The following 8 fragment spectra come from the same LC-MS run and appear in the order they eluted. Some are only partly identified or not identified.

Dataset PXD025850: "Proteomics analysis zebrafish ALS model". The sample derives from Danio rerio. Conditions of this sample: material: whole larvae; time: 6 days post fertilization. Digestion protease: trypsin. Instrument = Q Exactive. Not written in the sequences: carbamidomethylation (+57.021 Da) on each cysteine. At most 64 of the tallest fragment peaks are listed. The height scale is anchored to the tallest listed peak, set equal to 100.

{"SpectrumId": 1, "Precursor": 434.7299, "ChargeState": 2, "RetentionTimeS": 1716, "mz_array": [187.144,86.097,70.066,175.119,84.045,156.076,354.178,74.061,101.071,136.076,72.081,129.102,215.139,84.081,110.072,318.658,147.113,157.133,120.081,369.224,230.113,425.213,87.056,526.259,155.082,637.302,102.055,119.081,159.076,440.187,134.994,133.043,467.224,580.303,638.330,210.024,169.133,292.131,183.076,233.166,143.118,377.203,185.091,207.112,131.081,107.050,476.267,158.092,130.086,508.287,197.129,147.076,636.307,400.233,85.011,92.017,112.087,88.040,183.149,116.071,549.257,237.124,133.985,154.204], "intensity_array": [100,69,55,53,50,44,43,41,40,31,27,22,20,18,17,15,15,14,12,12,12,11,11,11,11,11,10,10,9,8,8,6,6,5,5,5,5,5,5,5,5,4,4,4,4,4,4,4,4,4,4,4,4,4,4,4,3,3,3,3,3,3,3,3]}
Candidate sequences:
1) TLQTAPTH - 0.95
Error: +0.2 ppm
Organism: Danio rerio
Precursor neutral mass: 867.445 Da
Marked peaks:
* 156.08 = y1 +H
* 354.18 = y3 +PT
* 425.21 = y4 +A
* 526.26 = y5 +T
* 215.14 = b2 +TL
* 636.31 = y6-H2O
* 637.30 = y6-NH3
* 318.66 = y6-H2O++
* 197.13 = b2-H2O
* 74.06 = a1
* 187.14 = a2
* 230.11 = int(QT)
* 70.07 = immonium P
* 84.05 = immonium Q-NH3
* 86.10 = immonium L/I
* 101.07 = immonium Q
* 110.07 = immonium H

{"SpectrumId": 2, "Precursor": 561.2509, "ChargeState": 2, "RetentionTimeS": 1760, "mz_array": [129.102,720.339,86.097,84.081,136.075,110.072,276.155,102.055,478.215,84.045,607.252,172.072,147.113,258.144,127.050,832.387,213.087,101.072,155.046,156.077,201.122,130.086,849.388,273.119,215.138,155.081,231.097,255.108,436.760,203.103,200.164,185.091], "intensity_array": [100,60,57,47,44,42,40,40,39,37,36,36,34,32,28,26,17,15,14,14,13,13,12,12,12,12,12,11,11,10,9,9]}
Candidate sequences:
1) GNTELESDEK - 0.99
Error: -1.0 ppm
Organism: Danio rerio
Precursor neutral mass: 1120.487 Da
Marked peaks:
* 147.11 = y1 +K
* 276.16 = y2 +E
* 478.22 = y4 +SD
* 607.25 = y5 +E
* 720.34 = y6 +L
* 849.39 = y7 +E
* 172.07 = b2 +GN
* 273.12 = b3 +T
* 129.10 = y1-H2O
* 130.09 = y1-NH3
* 258.14 = y2-H2O
* 155.05 = b2-NH3
* 255.11 = b3-H2O
* 203.10 = int(TE-CO)
* 213.09 = int(TE-H2O)
* 231.10 = int(TE)
* 84.05 = immonium E-H2O
* 84.08 = immonium K-NH3
* 86.10 = immonium L/I
* 102.06 = immonium E

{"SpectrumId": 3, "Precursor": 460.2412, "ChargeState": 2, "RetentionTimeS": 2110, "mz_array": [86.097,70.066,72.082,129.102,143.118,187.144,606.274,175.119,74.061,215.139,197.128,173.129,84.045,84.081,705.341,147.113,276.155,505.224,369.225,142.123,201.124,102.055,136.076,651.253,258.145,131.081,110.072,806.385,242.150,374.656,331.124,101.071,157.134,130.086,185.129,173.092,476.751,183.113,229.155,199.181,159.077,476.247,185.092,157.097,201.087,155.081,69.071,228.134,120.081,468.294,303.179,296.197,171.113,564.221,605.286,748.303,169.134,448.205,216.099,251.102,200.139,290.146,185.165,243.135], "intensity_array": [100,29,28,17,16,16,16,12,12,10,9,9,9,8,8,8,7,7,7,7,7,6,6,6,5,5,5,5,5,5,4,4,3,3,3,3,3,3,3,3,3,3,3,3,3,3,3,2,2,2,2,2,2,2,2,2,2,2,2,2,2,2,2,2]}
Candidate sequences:
1) ITVTGGDEK - 0.99
Error: +2.2 ppm
Organism: Danio rerio
Precursor neutral mass: 918.468 Da
Marked peaks:
* 147.11 = y1 +K
* 276.16 = y2 +E
* 448.21 = y4 +GD
* 505.22 = y5 +G
* 606.27 = y6 +T
* 705.34 = y7 +V
* 806.39 = y8 +T
* 215.14 = b2 +IT
* 129.10 = y1-H2O
* 130.09 = y1-NH3
* 258.15 = y2-H2O
* 197.13 = b2-H2O
* 296.20 = b3-H2O
* 187.14 = a2
* 131.08 = int(TG-CO)
* 159.08 = int(TG)
* 173.13 = int(TV-CO)
* 183.11 = int(TV-H2O)
* 201.12 = int(TV)
* 216.10 = int(TGG)
* 331.12 = int(TGGD)
* 72.08 = immonium V
* 74.06 = immonium T
* 84.05 = immonium E-H2O
* 84.08 = immonium K-NH3
* 86.10 = immonium L/I
* 102.06 = immonium E

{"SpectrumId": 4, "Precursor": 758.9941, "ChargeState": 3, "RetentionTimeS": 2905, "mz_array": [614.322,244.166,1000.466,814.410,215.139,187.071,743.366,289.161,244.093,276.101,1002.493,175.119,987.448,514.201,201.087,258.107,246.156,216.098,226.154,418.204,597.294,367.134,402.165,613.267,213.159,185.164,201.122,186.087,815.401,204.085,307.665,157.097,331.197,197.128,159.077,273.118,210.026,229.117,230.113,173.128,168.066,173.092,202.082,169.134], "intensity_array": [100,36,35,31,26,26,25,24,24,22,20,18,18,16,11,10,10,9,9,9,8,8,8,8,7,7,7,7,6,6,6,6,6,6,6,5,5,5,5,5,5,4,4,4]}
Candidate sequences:
1) DSNSNTQDQGEVGEAEPVENR - 0.90
Error: -1.2 ppm
Organism: Danio rerio
Precursor neutral mass: 2273.960 Da
Marked peaks:
* 175.12 = y1 +R
* 289.16 = y2 +N
* 418.20 = y3 +E
* 614.32 = y5 +PV
* 307.67 = y5++
* 743.37 = y6 +E
* 814.41 = y7 +A
* 1000.47 = y9 +GE
* 597.29 = y5-NH3
* 157.10 = int(VG)
* 159.08 = int(GE-CO)
* 169.13 = int(PV-CO)
* 173.09 = int(EA-CO)
* 186.09 = int(QG)
* 187.07 = int(GE)
* 197.13 = int(PV)
* 201.09 = int(EA)
* 201.12 = int(EV-CO)
* 202.08 = int(SN)
* 216.10 = int(NT)
* 229.12 = int(EV)
* 230.11 = int(TQ)
* 244.09 = int(QD)
* 258.11 = int(GEA)

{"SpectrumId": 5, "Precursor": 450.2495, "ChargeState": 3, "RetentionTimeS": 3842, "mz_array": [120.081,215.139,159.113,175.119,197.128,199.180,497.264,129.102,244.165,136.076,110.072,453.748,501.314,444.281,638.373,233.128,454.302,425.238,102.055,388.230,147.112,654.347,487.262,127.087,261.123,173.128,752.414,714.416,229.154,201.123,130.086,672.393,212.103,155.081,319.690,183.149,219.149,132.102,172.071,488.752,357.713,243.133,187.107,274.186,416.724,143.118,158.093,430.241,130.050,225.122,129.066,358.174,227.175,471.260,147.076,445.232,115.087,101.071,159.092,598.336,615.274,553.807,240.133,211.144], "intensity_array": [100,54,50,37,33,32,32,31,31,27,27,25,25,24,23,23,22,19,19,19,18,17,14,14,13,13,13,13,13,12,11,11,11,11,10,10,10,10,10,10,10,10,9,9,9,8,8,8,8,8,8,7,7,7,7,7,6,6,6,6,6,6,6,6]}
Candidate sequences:
1) ELLSGPNHINVR - 0.99
Error: +0.6 ppm
Organism: Danio rerio
Precursor neutral mass: 1347.727 Da
Marked peaks:
* 175.12 = y1 +R
* 274.19 = y2 +V
* 388.23 = y3 +N
* 501.31 = y4 +I
* 638.37 = y5 +H
* 319.69 = y5++
* 752.41 = y6 +N
* 425.24 = y7++ +P
* 453.75 = y8++ +G
* 497.26 = y9++ +S
* 553.81 = y10++ +L
* 243.13 = b2 +EL
* 158.09 = y1-NH3
* 416.72 = y7-NH3++
* 445.23 = y8-NH3++
* 488.75 = y9-NH3++
* 225.12 = b2-H2O
* 102.06 = a1
* 215.14 = a2
* 110.07 = immonium H

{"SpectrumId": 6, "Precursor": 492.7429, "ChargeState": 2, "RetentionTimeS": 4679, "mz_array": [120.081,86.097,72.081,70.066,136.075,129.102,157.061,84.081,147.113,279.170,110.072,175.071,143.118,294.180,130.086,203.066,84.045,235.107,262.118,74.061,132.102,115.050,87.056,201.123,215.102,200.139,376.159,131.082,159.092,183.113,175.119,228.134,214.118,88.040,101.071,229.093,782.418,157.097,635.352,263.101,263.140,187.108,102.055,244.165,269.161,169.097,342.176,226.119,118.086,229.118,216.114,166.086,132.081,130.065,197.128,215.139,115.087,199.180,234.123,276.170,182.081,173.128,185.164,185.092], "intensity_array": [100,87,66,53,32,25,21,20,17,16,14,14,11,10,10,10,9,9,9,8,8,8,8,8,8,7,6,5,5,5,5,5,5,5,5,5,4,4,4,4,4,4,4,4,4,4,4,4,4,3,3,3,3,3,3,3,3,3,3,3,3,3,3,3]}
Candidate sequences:
1) SDFNNIFK - 0.98
Error: +0.0 ppm
Organism: Danio rerio
Precursor neutral mass: 983.471 Da
Marked peaks:
* 147.11 = y1 +K
* 294.18 = y2 +F
* 635.35 = y5 +NNI
* 782.42 = y6 +F
* 203.07 = b2 +SD
* 129.10 = y1-H2O
* 130.09 = y1-NH3
* 276.17 = y2-H2O
* 175.07 = a2
* 342.18 = int(NNI)
* 376.16 = int(FNN)
* 84.08 = immonium K-NH3
* 86.10 = immonium L/I
* 87.06 = immonium N
* 88.04 = immonium D
* 120.08 = immonium F

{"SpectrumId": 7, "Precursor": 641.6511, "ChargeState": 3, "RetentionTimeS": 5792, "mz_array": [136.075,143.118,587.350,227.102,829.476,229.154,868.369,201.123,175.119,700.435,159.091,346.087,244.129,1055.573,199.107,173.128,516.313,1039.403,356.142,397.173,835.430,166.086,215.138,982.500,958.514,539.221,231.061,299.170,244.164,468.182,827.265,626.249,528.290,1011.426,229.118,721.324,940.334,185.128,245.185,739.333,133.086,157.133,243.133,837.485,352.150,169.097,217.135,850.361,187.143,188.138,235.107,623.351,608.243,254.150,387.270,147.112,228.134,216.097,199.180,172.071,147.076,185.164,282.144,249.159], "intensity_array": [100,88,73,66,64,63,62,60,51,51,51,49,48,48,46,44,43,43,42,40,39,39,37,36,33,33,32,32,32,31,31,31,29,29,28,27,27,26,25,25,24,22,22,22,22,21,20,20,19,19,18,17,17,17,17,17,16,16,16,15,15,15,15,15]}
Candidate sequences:
1) GSDHAASLEPEELAELVR - 0.99
Error: -3.5 ppm
Organism: Danio rerio
Precursor neutral mass: 1921.931 Da
Marked peaks:
* 175.12 = y1 +R
* 387.27 = y3 +LV
* 516.31 = y4 +E
* 587.35 = y5 +A
* 700.44 = y6 +L
* 829.48 = y7 +E
* 958.51 = y8 +E
* 1055.57 = y9 +P
* 528.29 = y9++
* 468.18 = b5
* 539.22 = b6 +A
* 626.25 = b7 +S
* 739.33 = b8 +L
* 868.37 = b9 +E
* 608.24 = b7-H2O
* 721.32 = b8-H2O
* 850.36 = b9-H2O
* 356.14 = int(EPE)

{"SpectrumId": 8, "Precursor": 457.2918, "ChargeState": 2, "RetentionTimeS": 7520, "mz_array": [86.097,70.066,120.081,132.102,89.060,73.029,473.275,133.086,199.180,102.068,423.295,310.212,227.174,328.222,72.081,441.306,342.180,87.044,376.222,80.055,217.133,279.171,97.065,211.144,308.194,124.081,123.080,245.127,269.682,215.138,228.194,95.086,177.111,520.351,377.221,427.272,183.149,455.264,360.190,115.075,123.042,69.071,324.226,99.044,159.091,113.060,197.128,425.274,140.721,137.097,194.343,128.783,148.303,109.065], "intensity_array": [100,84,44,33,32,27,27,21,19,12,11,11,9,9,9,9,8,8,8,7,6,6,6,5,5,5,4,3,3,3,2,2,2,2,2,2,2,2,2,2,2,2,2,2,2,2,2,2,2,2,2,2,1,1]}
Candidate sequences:
1) TLLLIQGR - 0.60
2) something unlisted - 0.40
Precursor neutral mass: 912.569 Da
Marked peaks:
* 473.28 = y4
* 215.14 = b2 +TL
* 328.22 = b3 +L
* 441.31 = b4 +L
* 197.13 = b2-H2O
* 310.21 = b3-H2O
* 423.30 = b4-H2O
* 86.10 = immonium L/I